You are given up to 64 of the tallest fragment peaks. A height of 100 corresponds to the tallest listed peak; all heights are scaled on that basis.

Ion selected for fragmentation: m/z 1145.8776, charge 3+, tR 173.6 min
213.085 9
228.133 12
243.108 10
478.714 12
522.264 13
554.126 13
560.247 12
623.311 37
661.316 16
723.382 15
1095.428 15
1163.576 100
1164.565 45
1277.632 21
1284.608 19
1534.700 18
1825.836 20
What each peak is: 522.264 [y5+]; 623.311 [y6+]; 1163.576 [y11+]; 1277.632 [y12+]; 1534.700 [y14+]; 1825.836 [y17+]; 723.382 [b6+]; 1284.608 [b10+]; 213.085 [int. PD]; 228.133 [int. VQ]; 243.108 [int. QN]
Assignment: VKYNFAPDWYVQVGAYEQNPSNLETGNGFK, probable
Modified residues: none; Monoisotopic mass: 3434.6208 Da; Explained intensity: 71%; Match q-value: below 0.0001; Neutral mass: 3434.611 Da; Order taken from the database: V1-A6, P7-Y10, V11-V13, G14-Y16, E17-Q18, P20-E24, G26-K30

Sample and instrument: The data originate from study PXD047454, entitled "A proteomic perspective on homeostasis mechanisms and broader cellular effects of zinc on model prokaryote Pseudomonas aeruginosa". The sample under study is from Pseudomonas aeruginosa PAO1. Experimental condition: material: cells; medium: M9 minimal medium; time: 16 h (mid-log phase). The protein sample was treated with trypsin for digestion. Instrument = Q Exactive.